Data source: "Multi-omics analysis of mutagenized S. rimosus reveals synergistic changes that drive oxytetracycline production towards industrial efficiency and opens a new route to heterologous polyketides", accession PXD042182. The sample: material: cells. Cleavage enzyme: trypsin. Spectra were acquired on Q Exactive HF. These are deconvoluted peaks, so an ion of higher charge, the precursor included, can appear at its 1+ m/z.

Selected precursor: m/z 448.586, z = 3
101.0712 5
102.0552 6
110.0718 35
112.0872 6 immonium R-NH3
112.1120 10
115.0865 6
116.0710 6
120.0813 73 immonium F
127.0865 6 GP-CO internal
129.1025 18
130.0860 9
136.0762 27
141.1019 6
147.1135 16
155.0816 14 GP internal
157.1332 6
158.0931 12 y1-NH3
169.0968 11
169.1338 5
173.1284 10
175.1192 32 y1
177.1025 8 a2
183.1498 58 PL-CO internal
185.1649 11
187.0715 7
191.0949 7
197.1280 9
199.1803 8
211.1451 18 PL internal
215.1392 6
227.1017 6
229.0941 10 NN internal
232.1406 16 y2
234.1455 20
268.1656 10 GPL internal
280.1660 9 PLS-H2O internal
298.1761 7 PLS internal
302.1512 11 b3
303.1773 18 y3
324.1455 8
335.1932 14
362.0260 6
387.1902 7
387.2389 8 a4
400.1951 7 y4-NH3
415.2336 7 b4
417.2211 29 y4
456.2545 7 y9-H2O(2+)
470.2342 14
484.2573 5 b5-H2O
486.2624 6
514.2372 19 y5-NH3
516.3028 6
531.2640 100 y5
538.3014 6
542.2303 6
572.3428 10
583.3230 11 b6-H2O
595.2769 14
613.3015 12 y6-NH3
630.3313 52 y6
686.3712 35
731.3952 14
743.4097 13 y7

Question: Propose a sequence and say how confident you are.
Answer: FGPLSVLVNNAGR
Match probability: 0.99

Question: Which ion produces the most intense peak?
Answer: The peak at m/z 531.2640 is the ion y5, which here means the last 5 residues (NNAGR), charge 1+.

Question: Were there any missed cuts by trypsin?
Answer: No site was missed.